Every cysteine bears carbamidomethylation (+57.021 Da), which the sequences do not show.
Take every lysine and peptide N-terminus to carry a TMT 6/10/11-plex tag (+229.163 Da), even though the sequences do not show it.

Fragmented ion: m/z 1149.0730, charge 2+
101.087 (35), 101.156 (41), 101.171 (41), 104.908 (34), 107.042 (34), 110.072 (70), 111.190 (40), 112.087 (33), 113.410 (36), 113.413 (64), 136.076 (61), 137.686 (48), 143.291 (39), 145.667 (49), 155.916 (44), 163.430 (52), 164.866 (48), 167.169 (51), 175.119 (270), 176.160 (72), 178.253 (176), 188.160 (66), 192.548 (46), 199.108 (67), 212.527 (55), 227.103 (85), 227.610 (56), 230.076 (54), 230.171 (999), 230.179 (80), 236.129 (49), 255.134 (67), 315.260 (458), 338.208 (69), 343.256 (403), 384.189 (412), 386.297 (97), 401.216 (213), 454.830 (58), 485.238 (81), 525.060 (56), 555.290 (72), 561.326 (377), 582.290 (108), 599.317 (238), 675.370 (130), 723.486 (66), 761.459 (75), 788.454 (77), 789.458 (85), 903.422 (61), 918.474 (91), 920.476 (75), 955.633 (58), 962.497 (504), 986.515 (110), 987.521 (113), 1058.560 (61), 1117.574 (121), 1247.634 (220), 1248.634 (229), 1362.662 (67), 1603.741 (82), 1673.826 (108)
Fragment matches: 175.12 is y1 +R, 401.22 is y3 +PE, 599.32 is y5 +PT, 962.50 is y8 +SYI, 1247.63 is y11 +AVD, 1362.66 is y12 +D, 343.26 is b1 +I, 561.33 is b2 +W[Dioxidation], 675.37 is b3 +N, 788.45 is b4 +L, 384.19 is y3-NH3, 485.24 is y4-NH3, 582.29 is y5-NH3, 986.52 is b6-CH4SO, 315.26 is a1, 199.11 is PT internal, 227.10 is PE internal, 112.09 is immonium R-NH3, 136.08 is immonium Y, 230.17 is cleaved tag, 987.52 is b6-CH4SO isotope, 1248.63 is y11 isotope
Sequence: IW[Dioxidation]NLM[Oxidation]DAVDSYIPTPER
Estimated confidence: good
Mods: dioxidation on W2 and oxidation on M5
Elemental formula: C99[13C]4H158N23[15N]O33S
Precursor error: +2.9 ppm
Explained intensity: 66%
Cleavages seen: 10 of 16
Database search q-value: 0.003
From protein: Elongation factor Tu (tuf, B8G1W4)
Residues: 194-210
Organism: Desulfitobacterium hafniense
Order not fixed by the main ion series: A7-D9, S10-I12, P13-T14, P15-E16

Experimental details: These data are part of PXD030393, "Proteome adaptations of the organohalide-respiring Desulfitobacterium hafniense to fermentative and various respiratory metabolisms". The sample analysed here came from Desulfitobacterium hafniense DCB-2. Sample details: strain: DCB-2; material: cells; extract: OFF-Gel peptide fraction; fraction: 01. Protease used: trypsin. Spectra were recorded on Orbitrap Fusion Lumos using HCD fragmentation.